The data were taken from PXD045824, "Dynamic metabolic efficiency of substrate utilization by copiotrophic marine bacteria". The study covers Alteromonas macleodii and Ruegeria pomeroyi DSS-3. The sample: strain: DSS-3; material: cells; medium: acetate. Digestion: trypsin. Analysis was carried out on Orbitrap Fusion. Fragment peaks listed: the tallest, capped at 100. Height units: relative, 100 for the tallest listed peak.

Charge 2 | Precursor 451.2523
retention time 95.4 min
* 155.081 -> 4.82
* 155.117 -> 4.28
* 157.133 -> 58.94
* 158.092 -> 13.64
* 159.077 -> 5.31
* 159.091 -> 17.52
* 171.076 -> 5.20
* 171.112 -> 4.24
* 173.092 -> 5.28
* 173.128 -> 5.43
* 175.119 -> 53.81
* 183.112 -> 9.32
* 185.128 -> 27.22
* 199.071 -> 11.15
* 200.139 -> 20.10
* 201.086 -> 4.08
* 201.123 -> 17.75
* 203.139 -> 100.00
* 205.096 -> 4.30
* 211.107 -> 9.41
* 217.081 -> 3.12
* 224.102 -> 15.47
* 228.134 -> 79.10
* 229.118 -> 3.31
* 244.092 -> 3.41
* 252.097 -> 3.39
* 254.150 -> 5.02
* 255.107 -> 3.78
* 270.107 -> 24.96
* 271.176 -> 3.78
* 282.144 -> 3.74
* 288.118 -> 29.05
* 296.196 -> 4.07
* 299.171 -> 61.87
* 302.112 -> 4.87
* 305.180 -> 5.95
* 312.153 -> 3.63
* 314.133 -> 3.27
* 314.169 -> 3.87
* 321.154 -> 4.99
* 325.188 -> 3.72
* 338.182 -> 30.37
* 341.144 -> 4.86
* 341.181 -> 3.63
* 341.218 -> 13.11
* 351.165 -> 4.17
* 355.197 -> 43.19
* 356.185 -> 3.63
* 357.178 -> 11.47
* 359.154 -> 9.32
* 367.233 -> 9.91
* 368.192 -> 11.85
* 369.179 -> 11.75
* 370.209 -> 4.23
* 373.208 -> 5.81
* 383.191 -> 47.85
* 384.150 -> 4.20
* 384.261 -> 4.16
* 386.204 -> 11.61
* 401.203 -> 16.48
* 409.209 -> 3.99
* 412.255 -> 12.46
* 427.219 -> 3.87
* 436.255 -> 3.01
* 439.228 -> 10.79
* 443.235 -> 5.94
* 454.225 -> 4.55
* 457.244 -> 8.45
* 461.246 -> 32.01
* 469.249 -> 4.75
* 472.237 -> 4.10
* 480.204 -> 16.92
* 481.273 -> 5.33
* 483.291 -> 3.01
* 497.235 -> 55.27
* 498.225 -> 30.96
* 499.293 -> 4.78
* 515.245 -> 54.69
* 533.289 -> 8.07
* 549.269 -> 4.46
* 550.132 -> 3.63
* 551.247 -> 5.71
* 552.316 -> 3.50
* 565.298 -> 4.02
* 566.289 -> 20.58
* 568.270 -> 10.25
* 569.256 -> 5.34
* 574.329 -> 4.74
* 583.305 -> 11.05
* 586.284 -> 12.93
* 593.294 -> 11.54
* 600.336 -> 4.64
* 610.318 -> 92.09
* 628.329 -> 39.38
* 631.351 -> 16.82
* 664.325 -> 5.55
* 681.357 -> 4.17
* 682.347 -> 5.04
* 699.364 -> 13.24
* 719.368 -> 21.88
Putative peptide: ESAINLALA
Match confidence: very high, 99%
Calculated mass: 900.4916 Da
Mass error: -1.8 ppm
Explained intensity: 42%
Backbone bonds with an ion: 6 of 8
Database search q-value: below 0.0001
Protein match: Cold shock protein CspA (cspA, Q5LMD9)
Protein positions: 60-68
Organism: Ruegeria pomeroyi
Measured neutral mass: 900.490 Da
Order not shown by the fragments: E1-S2, L8-A9
Marked peaks:
ion	m/z
y2	203.139
b2	217.081
b3	288.118
b4	401.203
b5	515.245
b6	628.329
b7	699.364
y2-H2O	185.128
b2-H2O	199.071
b3-H2O	270.107
b4-H2O	383.191
b5-H2O	497.235
b6-H2O	610.318
b7-H2O	681.357
a4	373.208
a6	600.336
AIN internal	299.171
INL internal	341.218
SAIN internal	386.204
AINL internal	412.255